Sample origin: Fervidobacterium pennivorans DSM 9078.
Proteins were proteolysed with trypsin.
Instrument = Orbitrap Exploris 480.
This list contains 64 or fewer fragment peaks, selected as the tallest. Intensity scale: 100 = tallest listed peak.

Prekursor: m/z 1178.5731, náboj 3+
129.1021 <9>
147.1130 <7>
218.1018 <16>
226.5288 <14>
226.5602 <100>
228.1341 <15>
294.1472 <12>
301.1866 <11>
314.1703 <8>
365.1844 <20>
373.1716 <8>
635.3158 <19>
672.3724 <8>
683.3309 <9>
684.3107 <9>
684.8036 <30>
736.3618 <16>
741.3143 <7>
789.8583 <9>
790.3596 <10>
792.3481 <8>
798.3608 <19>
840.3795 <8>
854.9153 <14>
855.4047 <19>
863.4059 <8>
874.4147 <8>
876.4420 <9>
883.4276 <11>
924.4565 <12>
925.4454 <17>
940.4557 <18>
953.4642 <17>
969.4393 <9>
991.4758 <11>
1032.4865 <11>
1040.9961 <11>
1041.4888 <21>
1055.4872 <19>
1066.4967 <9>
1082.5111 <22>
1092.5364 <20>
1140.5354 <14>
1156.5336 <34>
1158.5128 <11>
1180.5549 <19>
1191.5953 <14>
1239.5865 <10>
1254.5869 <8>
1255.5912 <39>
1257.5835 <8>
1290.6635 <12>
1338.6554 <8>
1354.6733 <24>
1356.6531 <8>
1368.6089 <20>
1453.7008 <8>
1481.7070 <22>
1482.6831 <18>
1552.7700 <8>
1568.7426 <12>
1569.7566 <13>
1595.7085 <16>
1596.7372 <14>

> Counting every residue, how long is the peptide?
A total of 34 residues.

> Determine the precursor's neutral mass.
Multiplying (m/z − 1.00728) by 3 gives a neutral mass of 3532.697 Da.

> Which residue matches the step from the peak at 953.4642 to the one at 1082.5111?
Taking the difference yields 129.0469, in agreement with glutamate (E), residue mass 129.0426.

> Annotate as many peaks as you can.
ion	m/z
y1 +K	147.1130
y2 +M(+15.99)	294.1472
y3 +A	365.1844
y6 +GNV	635.3158
y7 +T	736.3618
y8 +F	883.4276
y9 +G	940.4557
y10 +D	1055.4872
y11 +T	1156.5336
y12 +V	1255.5912
y13 +V	1354.6733
y15 +DV	1568.7426
b6	683.3309
b9 +GNV	953.4642
b10 +E	1082.5111
b13 +GND	1368.6089
b13^2	684.8036
b14 +I	1481.7070
b15 +N	1595.7085
b15^2	798.3608
b16^2 +L	854.9153
b20^2	1040.9961
y1-H2O	129.1021
y3-CH4SO	301.1866
y11-CH4SO	1092.5364
y12-CH4SO	1191.5953
y13-CH4SO	1290.6635
y17-NH3^2	876.4420
b15-NH3^2	789.8583
b17-H2O^2	874.4147
b18-NH3^2	925.4454
b20-NH3^2	1032.4865
int IN	228.1341
int VDV	314.1703
int GTVD	373.1716
b15-NH3^2 iso1	790.3596
b20^2 iso1	1041.4888
y15 iso1	1569.7566

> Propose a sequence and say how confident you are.
LGPMFHGNVEGNDINLGTVDVVVTDGFTGNVAM(+15.99)K
Estimated confidence: confident
Close rivals: none close

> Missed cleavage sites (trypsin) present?
None present.